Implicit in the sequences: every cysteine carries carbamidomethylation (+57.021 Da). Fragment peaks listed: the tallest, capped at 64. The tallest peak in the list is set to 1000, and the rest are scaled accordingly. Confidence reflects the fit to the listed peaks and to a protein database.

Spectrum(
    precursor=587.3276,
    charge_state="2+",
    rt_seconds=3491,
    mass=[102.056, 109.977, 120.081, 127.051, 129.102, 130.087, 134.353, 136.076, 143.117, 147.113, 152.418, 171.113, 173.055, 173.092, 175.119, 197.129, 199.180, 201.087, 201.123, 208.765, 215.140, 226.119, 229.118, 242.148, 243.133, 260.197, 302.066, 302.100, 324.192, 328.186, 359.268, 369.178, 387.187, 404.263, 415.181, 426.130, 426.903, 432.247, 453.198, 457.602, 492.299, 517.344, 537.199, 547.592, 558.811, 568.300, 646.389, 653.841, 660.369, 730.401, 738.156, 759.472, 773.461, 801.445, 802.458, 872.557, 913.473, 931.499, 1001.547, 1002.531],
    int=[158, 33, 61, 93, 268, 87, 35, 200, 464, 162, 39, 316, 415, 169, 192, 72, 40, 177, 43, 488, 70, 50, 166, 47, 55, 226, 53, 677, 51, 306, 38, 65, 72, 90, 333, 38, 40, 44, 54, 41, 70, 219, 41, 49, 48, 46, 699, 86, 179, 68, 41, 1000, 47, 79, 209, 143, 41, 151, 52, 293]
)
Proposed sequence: GDEIIELTKR (99%)
Molecular formula: C50H88N14O18 | Theoretical neutral mass: 1172.6401 Da | Precursor error: +0.5 ppm | Matched intensity: 45% | Bonds covered: 8 of 9 | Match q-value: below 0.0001 | From protein: DNA-binding response regulator (BSQ49_07230, A0A3S6QPU3) | Position in protein: 150-159 | Observed mass: 1172.641 Da | Order not shown by the fragments: T8-K9
Identified fragments: {"102.06": "immonium E", "173.06": "b2", "175.12": "y1", "197.13": "internal-LT-H2O", "215.14": "internal-LT", "243.13": "internal-EI", "302.10": "b3", "387.19": "a4", "404.26": "y3", "415.18": "b4", "492.30": "y8-H2O^2", "517.34": "y4", "558.81": "y9^2", "646.39": "y5", "759.47": "y6", "872.56": "y7"}

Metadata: The sample: organism: Liquorilactobacillus hordei; strain: TMW 1.1822; material: whole culture cells; treatment: none (single culture); time: 10 hour; medium: water kefir medium. The enzyme used for digestion was trypsin. MS2 spectra: HCD, acquired on Q Exactive HF.